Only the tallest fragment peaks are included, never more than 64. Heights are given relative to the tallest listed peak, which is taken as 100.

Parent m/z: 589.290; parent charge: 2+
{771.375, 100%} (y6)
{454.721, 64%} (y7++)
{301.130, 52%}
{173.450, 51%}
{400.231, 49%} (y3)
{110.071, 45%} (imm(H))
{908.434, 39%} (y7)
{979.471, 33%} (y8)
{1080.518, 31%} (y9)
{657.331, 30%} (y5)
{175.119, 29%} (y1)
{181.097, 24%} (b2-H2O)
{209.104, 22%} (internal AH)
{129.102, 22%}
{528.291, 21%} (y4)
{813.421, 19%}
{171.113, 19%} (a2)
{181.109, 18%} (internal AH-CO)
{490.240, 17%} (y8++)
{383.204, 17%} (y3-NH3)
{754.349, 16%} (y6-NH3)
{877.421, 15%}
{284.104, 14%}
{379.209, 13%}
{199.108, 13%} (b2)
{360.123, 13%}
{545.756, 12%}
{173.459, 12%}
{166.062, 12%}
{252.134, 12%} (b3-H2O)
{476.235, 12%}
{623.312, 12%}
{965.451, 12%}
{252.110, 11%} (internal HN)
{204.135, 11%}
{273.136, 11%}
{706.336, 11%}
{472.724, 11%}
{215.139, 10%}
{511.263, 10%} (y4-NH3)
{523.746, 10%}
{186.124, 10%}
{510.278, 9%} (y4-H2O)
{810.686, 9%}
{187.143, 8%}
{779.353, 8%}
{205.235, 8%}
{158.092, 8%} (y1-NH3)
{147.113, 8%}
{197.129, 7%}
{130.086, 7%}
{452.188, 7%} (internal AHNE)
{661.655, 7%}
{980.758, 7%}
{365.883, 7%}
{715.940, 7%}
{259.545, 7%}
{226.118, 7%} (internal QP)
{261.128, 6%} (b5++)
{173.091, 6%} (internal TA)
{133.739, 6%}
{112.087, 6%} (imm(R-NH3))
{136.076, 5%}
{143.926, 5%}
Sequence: PTAHNEQPQR (secure, 99%)
Modified residues: none; Formula: C48H76N18O17; Monoisotopic mass: 1176.5636 Da; Bonds covered: 8 of 9; Specificity: one end was not made by the enzyme

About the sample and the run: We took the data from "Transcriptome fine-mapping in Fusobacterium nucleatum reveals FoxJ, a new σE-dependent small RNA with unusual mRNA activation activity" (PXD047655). The sample was taken from Fusobacterium nucleatum subsp. nucleatum ATCC 23726. Conditions of this sample: strain: ATCC 23726; material: cells; genome: NZ_CP028109.1. Digestion protease: trypsin. Acquisition: HCD on Orbitrap Fusion.